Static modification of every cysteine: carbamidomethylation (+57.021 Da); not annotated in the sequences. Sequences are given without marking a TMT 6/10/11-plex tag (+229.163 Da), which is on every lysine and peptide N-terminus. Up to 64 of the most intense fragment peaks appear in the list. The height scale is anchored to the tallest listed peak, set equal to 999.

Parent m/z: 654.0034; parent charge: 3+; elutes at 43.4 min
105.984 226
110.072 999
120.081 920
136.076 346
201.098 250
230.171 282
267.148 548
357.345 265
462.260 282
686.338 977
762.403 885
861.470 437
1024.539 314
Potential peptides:
1) MTVSNVYIHPNWNR	90%
Modifications: only the fixed ones | Molecular formula: C85[13C]4H135N24[15N]O23S | Monoisotopic mass: 1958.9988 Da | Mass error: -5.3 ppm | Backbone bonds with an ion: 5 of 13 | From protein: pancreatic elastase (cela1.6, Q6AZC0) | Taxon: Danio rerio
Fragment matches:
105.984 226 ?
110.072 999 immonium H
120.081 920 ?
136.076 346 immonium Y
201.098 250 ?
230.171 282 cleaved tag
267.148 548 ?
357.345 265 ?
462.260 282 b2
686.338 977 y5
762.403 885 b5
861.470 437 b6
1024.539 314 b7

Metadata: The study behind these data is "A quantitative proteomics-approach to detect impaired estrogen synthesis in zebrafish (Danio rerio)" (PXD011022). Biological source: Danio rerio. Conditions of this sample: material: liver; time: 21 days exposure. Protease: trypsin. Which instrument? Q Exactive.